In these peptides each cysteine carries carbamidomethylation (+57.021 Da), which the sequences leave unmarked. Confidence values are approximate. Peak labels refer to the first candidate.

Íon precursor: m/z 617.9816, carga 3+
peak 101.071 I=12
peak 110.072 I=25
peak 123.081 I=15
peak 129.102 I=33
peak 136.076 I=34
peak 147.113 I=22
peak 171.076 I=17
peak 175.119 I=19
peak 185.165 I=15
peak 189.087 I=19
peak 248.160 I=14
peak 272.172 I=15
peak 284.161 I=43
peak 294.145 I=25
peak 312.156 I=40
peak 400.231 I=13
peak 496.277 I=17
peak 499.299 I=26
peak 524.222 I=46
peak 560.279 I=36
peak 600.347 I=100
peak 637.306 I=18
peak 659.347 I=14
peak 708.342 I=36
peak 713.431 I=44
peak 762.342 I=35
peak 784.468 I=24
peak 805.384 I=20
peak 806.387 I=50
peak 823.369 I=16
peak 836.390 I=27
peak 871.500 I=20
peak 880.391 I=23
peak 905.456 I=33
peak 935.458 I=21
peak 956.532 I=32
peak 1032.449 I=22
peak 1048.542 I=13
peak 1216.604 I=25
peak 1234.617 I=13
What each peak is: 600.347 -> y5, 524.222 -> b4, 713.431 -> y6, 708.342 -> b6, 499.299 -> y4, 110.072 -> immonium H, 784.468 -> y7, 880.391 -> b8, 871.500 -> y8, 175.119 -> y1, 637.306 -> b5, 823.369 -> b7, 272.172 -> y2, 400.231 -> y3, 101.071 -> immonium Q
Proposed peptide: RHDDIAN[Deamidated]GTSAITVQPR (prob. 99%)
Modified residues: deamidation on N7 | Monoisotopic mass: 1850.9235 Da | Cleavages seen: 13 of 16 | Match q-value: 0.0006 | Protein: TOM1-like protein 2 (A0A1P8SF07) | Residues: 260-276 | Neutral mass: 1850.923 Da | Order not shown by the fragments: R1-D4

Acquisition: The specimen is from Nicotiana benthamiana. Sample details: material: leaf; extract: streptavidin-enriched biotinylated proteins; treatment: biotin labelling; method: Q Exactive HF, top7; pooled peak list. Protease used: trypsin. The peak lists were processed by MaxQuant, which moves fragments of known charge to their 1+ m/z.